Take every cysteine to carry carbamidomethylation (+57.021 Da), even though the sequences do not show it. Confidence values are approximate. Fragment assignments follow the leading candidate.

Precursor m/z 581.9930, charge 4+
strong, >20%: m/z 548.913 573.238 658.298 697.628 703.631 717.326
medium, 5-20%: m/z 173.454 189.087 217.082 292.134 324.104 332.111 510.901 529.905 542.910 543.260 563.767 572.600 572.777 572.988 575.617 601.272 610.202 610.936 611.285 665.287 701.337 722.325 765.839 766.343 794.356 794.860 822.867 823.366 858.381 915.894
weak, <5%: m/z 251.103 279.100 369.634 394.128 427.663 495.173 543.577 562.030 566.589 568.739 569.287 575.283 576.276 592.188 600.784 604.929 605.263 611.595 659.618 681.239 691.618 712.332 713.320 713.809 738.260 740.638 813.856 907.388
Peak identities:
y11 2+	600.784
y12 2+ +D	658.298
y13 2+ +Q	722.325
y14 2+ +S	765.839
y14 3+	510.901
y15 2+ +G	794.356
y15 3+	529.905
y16 2+ +G	822.867
y16 3+	548.913
y17 2+ +A	858.381
y17 3+	572.600
y18 2+ +D	915.894
y18 3+	610.936
y19 3+ +Y	665.287
y20 3+ +D	703.631
b2 +SE	217.082
b3 +D	332.111
b4 +Y	495.173
b5 +D	610.202
b6 +A	681.239
b7 +G	738.260
y13-H2O 2+	713.320
y13-NH3 2+	713.809
y16-H2O 2+	813.856
y18-NH3 2+	907.388
b5-H2O	592.188
a2	189.087
internal DY-CO	251.103
internal DY	279.100
internal DYD	394.128
y14 2+ isotope	766.343
y15 2+ isotope	794.860
y16 2+ isotope	823.366
Peptide matches:
1. SEDYDAGGSQDDEGSHDRGISK (very high)
Mods: none | Elemental formula: C91H137N29O43 | Calculated monoisotopic mass: 2323.9425 Da | Precursor mass error: +0.2 ppm | Explained intensity: 59% | Bonds covered: 10 of 21 | Order not shown by the fragments: S1-E2, D12-K22

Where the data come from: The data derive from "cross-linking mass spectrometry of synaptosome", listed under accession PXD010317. Origin (species): Mus musculus. Cleavage enzyme: trypsin. Tandem mass spectra were obtained on LTQ Orbitrap Elite by means of CID fragmentation.